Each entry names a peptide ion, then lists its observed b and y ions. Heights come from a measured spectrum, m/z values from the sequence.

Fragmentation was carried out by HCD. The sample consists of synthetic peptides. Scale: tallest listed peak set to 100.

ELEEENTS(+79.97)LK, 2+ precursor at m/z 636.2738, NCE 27
[147.113, 34] <y1+>
[243.134, 81] <b2+>
[260.197, 24] <y2+>
[372.177, 18] <b3+>
[427.195, 42] <y3+>
[501.219, 8] <b4+>
[515.210, 16] <y8++>
[528.243, 28] <y4+>
[571.753, 10] <y9++>
[642.286, 78] <y5+>
[771.328, 58] <y6+>
[900.371, 92] <y7+>
[1029.414, 100] <y8+>

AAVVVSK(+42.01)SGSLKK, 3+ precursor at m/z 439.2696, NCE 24
[143.081, 26] <b2+>
[147.113, 5] <y1+>
[242.150, 19] <b3+>
[275.208, 2] <y2+>
[341.218, 4] <b4+>
[395.245, 4] <y7++>
[438.761, 27] <y8++>
[488.295, 94] <y9++>
[532.345, 4] <y5+>
[537.830, 98] <y10++>
[587.364, 100] <y11++>
[619.377, 12] <y6+>
[622.882, 22] <y12++>
[789.483, 5] <y7+>
[876.515, 25] <y8+>
[975.583, 13] <y9+>
[1074.652, 1] <y10+>

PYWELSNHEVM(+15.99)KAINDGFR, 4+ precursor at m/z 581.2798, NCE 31
[175.119, 14] <y1+>
[261.123, 88] <b2+>
[322.187, 3] <y2+>
[379.209, 69] <y3+>
[447.203, 11] <b3+>
[460.751, 12] <y8++>
[478.238, 15] <y12+++>
[494.236, 28] <y4+>
[514.235, 4] <b8++>
[516.253, 3] <y13+++>
[534.269, 13] <y9++>
[534.585, 4] <b13+++>
[545.263, 9] <y14+++>
[576.245, 22] <b4+>
[578.757, 15] <b9++>
[582.958, 25] <y15+++>
[583.803, 19] <y10++>
[608.279, 94] <y5+>
[610.294, 8] <b15+++>
[625.972, 22] <y16+++>
[648.324, 18] <y11++>
[687.999, 65] <y17+++>
[689.329, 17] <b5+>
[701.808, 3] <b11++>
[716.854, 16] <y12++>
[721.363, 100] <y6+>
[742.353, 35] <y18+++>
[765.856, 3] <b12++>
[773.875, 10] <y13++>
[776.361, 4] <b6+>
[792.400, 61] <y7+>
[817.391, 43] <y14++>
[873.933, 49] <y15++>
[920.495, 18] <y8+>
[938.455, 59] <y16++>
[1031.494, 7] <y17++>
[1067.530, 4] <y9+>

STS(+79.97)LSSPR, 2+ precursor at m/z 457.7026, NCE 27
[175.119, 4] <y1+>
[189.087, 42] <b2+>
[272.172, 16] <y2+>
[356.085, 8] <b3+>
[359.204, 27] <y3+>
[414.187, 8] <y7++>
[446.236, 100] <y4+>
[559.320, 34] <y5+>
[726.318, 45] <y6+>

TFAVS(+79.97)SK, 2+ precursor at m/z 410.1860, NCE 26
[147.113, 10] <y1+>
[234.145, 10] <y2+>
[249.123, 57] <b2+>
[320.160, 8] <b3+>
[359.662, 10] <y6++>
[401.143, 5] <y3+>
[500.212, 6] <y4+>
[571.249, 100] <y5+>
[718.317, 14] <y6+>

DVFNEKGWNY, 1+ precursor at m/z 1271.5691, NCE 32
[215.103, 39] <b2+>
[296.124, 6] <y2+>
[362.171, 37] <b3+>
[476.214, 35] <b4+>
[605.257, 75] <b5+>
[667.320, 100] <y5+>
[733.352, 14] <b6+>
[790.373, 91] <b7+>
[796.362, 20] <y6+>
[910.405, 21] <y7+>
[976.452, 39] <b8+>
[1057.474, 11] <y8+>
[1090.495, 19] <b9+>

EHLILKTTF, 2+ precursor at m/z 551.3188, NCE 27
[166.086, 100] <y1+>
[267.109, 54] <b2+>
[267.134, 11] <y2+>
[368.182, 4] <y3+>
[380.193, 36] <b3+>
[418.255, 2] <b7++>
[468.779, 9] <b8++>
[486.797, 23] <y8++>
[493.277, 14] <b4+>
[496.277, 20] <y4+>
[606.361, 6] <b5+>
[609.361, 34] <y5+>
[722.445, 39] <y6+>
[734.456, 4] <b6+>
[835.529, 43] <y7+>

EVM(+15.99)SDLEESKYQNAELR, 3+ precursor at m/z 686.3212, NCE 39
[175.119, 39] <y1+>
[229.118, 26] <b2+>
[288.203, 65] <y2+>
[376.154, 4] <b3+>
[417.246, 13] <y3+>
[463.186, 2] <b4+>
[488.283, 30] <y4+>
[511.275, 7] <y8++>
[554.791, 7] <y9++>
[602.326, 40] <y5+>
[683.833, 3] <y11++>
[730.384, 55] <y6+>
[740.376, 6] <y12++>
[841.405, 5] <y14++>
[893.448, 100] <y7+>
[1021.543, 23] <y8+>
[1108.575, 34] <y9+>
[1237.617, 25] <y10+>
[1366.660, 12] <y11+>

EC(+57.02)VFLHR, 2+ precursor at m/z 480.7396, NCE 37
[175.119, 61] <y1+>
[286.669, 5] <y4++>
[290.081, 26] <b2+>
[312.178, 44] <y2+>
[336.203, 2] <y5++>
[389.149, 4] <b3+>
[416.218, 3] <y6++>
[425.262, 52] <y3+>
[572.330, 100] <y4+>
[671.399, 58] <y5+>
[831.429, 6] <y6+>

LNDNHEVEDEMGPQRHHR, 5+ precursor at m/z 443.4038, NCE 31
[175.119, 27] <y1+>
[228.134, 4] <b2+>
[277.488, 5] <y6+++>
[296.495, 4] <y7+++>
[312.178, 5] <y2+>
[340.175, 3] <y8+++>
[367.202, 3] <y5++>
[415.728, 26] <y6++>
[444.239, 100] <y7++>
[449.237, 7] <y3+>
[509.759, 40] <y8++>
[533.725, 4] <b9++>
[574.281, 13] <y9++>
[631.794, 18] <y10++>
[662.626, 2] <y16+++>
[696.315, 8] <y11++>
[723.306, 5] <b6+>
[745.849, 3] <y12++>
[810.371, 4] <y13++>
[951.417, 1] <b8+>
[1066.444, 4] <b9+>